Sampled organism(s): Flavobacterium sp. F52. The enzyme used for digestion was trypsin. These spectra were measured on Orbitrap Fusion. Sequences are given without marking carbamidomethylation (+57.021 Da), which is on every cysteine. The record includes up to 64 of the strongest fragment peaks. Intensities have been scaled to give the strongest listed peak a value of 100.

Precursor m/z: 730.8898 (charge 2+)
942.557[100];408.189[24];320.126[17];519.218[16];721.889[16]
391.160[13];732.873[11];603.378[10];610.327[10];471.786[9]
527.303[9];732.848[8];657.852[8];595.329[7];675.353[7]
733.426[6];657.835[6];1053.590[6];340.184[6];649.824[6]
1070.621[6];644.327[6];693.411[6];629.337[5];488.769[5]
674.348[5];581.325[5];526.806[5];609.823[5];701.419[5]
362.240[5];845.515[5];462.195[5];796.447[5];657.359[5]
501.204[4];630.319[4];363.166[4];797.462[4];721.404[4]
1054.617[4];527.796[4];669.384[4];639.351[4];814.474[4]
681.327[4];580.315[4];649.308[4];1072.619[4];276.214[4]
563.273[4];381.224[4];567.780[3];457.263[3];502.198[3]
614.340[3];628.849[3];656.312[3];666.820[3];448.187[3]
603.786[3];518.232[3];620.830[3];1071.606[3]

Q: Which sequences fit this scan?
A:
- FGDAQPLEQLSKK [0.99]

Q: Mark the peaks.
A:
m/z 362.240: y3
m/z 603.378: y5
m/z 845.515: y7
m/z 942.557: y8
m/z 471.786: y8++
m/z 1070.621: y9
m/z 628.849: y11++
m/z 657.359: y12++
m/z 320.126: b3
m/z 391.160: b4
m/z 519.218: b5
m/z 657.835: b12++
m/z 1053.590: y9-NH3
m/z 526.806: y9-H2O++
m/z 527.303: y9-NH3++
m/z 501.204: b5-H2O
m/z 502.198: b5-NH3
m/z 363.166: a4
m/z 721.889: parent-H2O++

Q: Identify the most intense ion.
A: m/z 942.557 = y8; the last 8 residues (PLEQLSKK), charge 1+.

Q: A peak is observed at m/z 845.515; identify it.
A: mz=845.515; ion=y7; description=the last 7 residues (LEQLSKK), charge 1+

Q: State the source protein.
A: Bifunctional aspartokinase/homoserine dehydrogenase 1 (thrA_2, A0AAC9CY77, Flavobacterium anhuiense), residues 147 to 159; it is shared, with other genes numbering 2.

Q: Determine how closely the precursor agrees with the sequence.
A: Against the calculated m/z of 730.8908, the error is -1.4 ppm.